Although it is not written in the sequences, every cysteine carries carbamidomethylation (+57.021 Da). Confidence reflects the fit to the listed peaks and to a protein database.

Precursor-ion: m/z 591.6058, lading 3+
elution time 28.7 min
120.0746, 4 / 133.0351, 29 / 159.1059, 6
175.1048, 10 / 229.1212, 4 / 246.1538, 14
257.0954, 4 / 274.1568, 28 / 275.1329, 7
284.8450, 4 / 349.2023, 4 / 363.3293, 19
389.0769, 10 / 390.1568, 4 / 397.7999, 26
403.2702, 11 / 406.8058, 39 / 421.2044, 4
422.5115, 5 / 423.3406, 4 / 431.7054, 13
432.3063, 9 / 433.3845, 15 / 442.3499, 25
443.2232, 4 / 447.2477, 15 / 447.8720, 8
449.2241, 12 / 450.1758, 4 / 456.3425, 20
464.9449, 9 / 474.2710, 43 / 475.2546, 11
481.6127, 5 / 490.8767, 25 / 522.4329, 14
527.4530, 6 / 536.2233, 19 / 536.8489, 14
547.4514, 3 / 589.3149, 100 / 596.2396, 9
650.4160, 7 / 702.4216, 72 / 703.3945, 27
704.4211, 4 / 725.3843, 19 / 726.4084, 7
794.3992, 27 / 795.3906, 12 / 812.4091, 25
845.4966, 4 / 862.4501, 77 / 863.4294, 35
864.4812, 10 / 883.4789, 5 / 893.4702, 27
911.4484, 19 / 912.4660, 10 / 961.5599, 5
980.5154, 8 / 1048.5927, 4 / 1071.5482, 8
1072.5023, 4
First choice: SSHHFESVCLDAEVR
Probability: 0.60
Observed mass: 1771.796 Da
Fragment ions:
y4: 474.2710
b9++: 536.2233
y7++: 431.7054
y4-NH3++: 229.1212

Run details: The sample: run type: standard. How were the ions fragmented? By HCD. Sample: chemically synthesised peptides.